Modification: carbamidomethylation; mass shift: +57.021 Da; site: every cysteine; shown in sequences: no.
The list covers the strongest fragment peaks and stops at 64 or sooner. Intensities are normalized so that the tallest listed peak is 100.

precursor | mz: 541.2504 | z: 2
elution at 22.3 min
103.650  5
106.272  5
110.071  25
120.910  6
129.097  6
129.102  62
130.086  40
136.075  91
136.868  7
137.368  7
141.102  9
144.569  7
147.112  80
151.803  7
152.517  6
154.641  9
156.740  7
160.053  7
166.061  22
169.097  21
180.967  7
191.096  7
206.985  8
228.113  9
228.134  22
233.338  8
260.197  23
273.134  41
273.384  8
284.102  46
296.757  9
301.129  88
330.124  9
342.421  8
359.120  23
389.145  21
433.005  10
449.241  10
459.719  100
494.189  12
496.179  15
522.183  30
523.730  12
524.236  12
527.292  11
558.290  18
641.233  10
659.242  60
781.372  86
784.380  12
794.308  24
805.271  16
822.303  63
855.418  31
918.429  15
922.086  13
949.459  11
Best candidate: YHDENYIK
Match confidence: 0.98
Lower-ranked matches: -
Mods: none
Elemental formula: C49H68N12O16
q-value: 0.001
Protein match: Transcriptional regulator, TetR family (Fjoh_4925, A5FA47)
Residues: 62-69
Measured neutral mass: 1080.486 Da
Order taken from the database: D3-N5
What each peak is: y7++ at 459.72; immonium Y at 136.08; b2+ at 301.13; y6+ at 781.37; y1+ at 147.11; b6+ at 822.30; y1-H2O+ at 129.10; b5+ at 659.24; a2+ at 273.13; y1-NH3+ at 130.09; int DENY at 522.18; immonium H at 110.07; a6+ at 794.31; y2+ at 260.20; int DEN at 359.12; b6-NH3+ at 805.27; int HDEN at 496.18; y7+ at 918.43; b5-H2O+ at 641.23; b5++ at 330.12

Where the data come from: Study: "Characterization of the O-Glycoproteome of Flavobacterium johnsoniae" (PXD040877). Material from Flavobacterium johnsoniae UW101 was analysed. Recorded for this sample: strain: UW101; extract: SDS-PAGE gel bands, trypsin digest. The proteins underwent trypsin digestion. Note that the instrument was Orbitrap Fusion Lumos.